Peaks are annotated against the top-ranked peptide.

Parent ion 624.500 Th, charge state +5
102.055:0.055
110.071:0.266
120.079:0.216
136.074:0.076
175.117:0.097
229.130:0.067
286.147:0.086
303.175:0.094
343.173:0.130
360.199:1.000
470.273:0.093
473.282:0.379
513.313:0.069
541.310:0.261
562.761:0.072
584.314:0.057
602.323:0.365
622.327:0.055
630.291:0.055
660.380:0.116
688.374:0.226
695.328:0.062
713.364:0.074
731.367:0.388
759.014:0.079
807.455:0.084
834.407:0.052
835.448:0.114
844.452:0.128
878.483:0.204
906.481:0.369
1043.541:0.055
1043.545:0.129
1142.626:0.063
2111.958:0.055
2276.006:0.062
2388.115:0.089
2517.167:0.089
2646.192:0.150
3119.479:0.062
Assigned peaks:
175.117	y1 +R
303.175	y3 +GA
360.199	y4 +G
473.282	y5 +I
602.323	y6 +E
731.367	y7 +E
844.452	y8 +I
286.147	b2 +RE
470.273	b4 +IA
541.310	b5 +A
688.374	b6 +F
835.448	b7 +F
906.481	b8 +A
1043.541	b9 +H
1142.626	b10 +V
622.327	b11^2 +T
834.407	b15^2
2111.958	b18 +HM(+15.99)C(+57.02)
759.014	b19^3 +Y
2388.115	b20 +I
2517.167	b21 +E
2646.192	b22 +E
229.130	y2-NH3
343.173	y4-NH3
584.314	y6-H2O
713.364	y7-H2O
513.313	a5
660.380	a6
807.455	a7
878.483	a8
102.055	imm E
110.071	imm H
120.079	imm F
136.074	imm Y
Candidate sequences:
  REIAAFFAHVTHETGHM(+15.99)C(+57.02)YIEEIGGAR [0.99]
Modifications: oxidation on M17 and carbamidomethylation on C18
Chemical formula: C136H204N40O41S2
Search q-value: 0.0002
Order not fixed by the main ion series: R1-E2, I3-A4, H12-G15, H16-C18, G25-A26

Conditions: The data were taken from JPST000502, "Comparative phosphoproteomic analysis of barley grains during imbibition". Experimental condition: organism: Hordeum vulgare; strain: Golden Promise; material: embryo; extract: phosphopeptide enrichment (HAMMOC, titania). The peptides result from digestion with trypsin. The data come from TripleTOF 5600.